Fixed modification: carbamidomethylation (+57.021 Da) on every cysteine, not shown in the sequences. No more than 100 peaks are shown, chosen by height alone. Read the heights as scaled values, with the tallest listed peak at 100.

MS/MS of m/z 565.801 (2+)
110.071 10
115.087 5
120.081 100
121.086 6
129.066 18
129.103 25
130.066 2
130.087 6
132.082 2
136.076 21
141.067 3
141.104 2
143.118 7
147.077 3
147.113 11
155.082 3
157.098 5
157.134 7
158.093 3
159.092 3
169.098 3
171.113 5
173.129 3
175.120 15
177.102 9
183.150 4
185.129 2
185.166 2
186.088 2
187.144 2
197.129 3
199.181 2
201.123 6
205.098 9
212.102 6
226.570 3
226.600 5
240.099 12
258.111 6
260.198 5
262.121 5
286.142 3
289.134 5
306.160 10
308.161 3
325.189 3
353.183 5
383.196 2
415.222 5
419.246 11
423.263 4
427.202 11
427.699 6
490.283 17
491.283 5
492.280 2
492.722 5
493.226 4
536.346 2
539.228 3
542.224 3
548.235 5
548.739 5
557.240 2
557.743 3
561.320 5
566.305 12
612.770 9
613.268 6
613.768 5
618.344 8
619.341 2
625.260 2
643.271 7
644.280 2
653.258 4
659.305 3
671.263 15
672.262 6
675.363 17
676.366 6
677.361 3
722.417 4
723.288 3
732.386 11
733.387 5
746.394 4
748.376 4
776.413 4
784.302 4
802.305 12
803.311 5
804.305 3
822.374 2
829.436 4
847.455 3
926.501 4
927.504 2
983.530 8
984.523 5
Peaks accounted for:
y1	147.113
y2	260.198
y3	423.263
y4	536.346
y6	722.417
y8	926.501
y9	983.530
b2	205.098
b3	262.121
y1-H2O	129.103
y1-NH3	130.087
a2	177.102
immonium F	120.081
immonium Y	136.076
immonium F isotope	121.086
y8 isotope	927.504
Interpretation: FGGFDALYLK
ID confidence: 0.99
Modified residues: none | Chemical formula: C56H79N11O14 | Calculated monoisotopic mass: 1129.5808 Da | Matched intensity: 33% | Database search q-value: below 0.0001 | Precursor neutral mass: 1129.587 Da | Stretches of unproven order: D5-A6

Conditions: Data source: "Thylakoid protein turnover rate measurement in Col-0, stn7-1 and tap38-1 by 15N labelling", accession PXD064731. Sample organism: Arabidopsis thaliana. Sample details: strain: Col-0; genotype: wild type; treatment: 15N metabolic labelling. Digestion was done with trypsin. Fragmentation by HCD; spectra measured on Orbitrap Exploris 240.